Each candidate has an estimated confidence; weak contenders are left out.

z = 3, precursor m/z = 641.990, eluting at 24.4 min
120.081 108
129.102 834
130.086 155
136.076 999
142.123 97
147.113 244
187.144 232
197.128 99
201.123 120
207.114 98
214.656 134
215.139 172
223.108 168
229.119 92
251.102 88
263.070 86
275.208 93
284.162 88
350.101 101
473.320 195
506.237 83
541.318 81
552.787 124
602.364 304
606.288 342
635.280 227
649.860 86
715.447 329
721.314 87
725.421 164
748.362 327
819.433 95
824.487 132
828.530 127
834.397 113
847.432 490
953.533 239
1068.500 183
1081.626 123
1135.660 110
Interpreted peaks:
- y1-H2O, 129.102
- y1-NH3, 130.086
- Y immonium, 136.076
- y1, 147.113
- a2, 223.108
- b2, 251.102
- int SM[+15.9949]D, 350.101
- y4, 473.320
- y5, 602.364
- y11++, 649.860
- y6, 715.447
- y7, 828.530
First choice: YSM[+15.9949]DLYGSYIIEGLRK
Confidence in the match: confident
Mods: oxidation on M3; Formula: C87H134N20O27S; Monoisotopic mass: 1922.9448 Da; Share of listed intensity explained: 46%; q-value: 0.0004; Organism: Brachypodium distachyon; Order taken from the database: Y1-S2, M3-L5, Y6-Y9, G13-R15

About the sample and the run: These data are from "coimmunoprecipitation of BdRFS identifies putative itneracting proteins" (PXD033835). Sample species: Brachypodium distachyon. Recorded for this sample: material: leaf; health: healthy; extract: co-immunoprecipitation eluate, in-gel trypsin digest. The proteins were cleaved with trypsin. MS instrument: Q Exactive HF | fragmentation: HCD.